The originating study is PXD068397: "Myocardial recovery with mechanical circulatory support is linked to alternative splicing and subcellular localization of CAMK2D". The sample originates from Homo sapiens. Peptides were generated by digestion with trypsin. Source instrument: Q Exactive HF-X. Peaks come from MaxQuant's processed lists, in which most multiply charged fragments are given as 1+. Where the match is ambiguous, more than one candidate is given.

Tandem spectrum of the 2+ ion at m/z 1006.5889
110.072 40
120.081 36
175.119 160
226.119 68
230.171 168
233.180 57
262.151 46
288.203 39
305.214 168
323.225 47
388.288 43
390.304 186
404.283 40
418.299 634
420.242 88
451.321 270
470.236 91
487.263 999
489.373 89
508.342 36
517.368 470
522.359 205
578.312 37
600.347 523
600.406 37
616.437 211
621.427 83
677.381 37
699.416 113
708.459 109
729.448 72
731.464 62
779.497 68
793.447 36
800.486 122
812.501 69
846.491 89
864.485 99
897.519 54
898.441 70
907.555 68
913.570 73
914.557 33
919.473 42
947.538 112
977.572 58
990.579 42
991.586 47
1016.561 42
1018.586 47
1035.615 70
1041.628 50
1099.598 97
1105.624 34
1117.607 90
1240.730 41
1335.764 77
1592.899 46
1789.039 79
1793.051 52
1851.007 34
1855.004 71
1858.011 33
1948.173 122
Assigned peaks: b1 (418.299), b2 (517.368), y1 (451.321), y2 (522.359), a1 (390.304), whole tag (305.214), b5-CH4SO (800.486), y4 (708.459), b5 (864.485), a2 (489.373), y3 (621.427), b6-CH4SO (913.570), b4-CH4SO (729.448), y7 (1035.615), y5 (779.497), y6 (907.555), b6 (977.572), b7-CH4SO (1041.628), y7-NH3 (1018.586), b9-CH4SO (1240.730), b3-CH4SO (600.406), b4 (793.447), b7 (1105.624)
Proposed sequence: (tmtpro)-IVM(ox)EAIQQASVAK(tmtpro) - confident
Mods: a TMTpro tag on the N-terminus, oxidation on M3 and a TMTpro tag on K13; Chemical formula: C76[13C]14H156N18[15N]4O26S; Precursor error: -0.0 ppm; Intensity explained: 42%; Bond coverage: 11 of 12; Taxon: Homo sapiens